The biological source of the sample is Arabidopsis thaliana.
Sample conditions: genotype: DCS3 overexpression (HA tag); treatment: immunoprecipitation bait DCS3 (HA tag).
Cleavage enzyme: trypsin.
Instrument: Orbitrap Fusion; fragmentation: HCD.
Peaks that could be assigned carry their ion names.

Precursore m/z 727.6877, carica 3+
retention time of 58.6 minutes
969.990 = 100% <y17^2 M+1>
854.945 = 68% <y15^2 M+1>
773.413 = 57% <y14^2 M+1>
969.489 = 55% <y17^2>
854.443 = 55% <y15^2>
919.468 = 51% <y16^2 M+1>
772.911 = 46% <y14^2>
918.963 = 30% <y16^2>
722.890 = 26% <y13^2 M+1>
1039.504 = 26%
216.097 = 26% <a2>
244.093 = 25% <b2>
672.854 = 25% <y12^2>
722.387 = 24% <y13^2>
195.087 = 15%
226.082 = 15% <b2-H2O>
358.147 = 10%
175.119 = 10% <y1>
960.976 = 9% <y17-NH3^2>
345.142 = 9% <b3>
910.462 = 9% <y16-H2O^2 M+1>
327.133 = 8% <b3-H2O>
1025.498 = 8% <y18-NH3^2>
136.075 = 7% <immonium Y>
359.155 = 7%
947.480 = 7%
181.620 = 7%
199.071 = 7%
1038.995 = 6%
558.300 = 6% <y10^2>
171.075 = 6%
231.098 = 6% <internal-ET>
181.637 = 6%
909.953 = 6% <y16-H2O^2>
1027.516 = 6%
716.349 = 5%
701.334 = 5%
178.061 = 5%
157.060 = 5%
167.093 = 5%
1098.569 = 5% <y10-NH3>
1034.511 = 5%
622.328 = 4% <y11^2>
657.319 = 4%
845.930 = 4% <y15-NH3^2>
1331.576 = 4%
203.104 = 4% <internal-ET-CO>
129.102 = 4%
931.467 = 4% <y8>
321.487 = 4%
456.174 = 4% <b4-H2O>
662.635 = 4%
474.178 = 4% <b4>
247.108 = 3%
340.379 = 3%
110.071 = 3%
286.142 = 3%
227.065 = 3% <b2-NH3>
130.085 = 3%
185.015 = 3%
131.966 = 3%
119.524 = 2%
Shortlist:
  NETEYTVTQAISAQEANRR | very strong, 99%
PTMs: none
Precursor mass error: -2.1 ppm
Explained intensity: 80%
Backbone bonds with an ion: 10 of 18
Residues the ladder does not order: N1-E2, A10-I11, S12-R18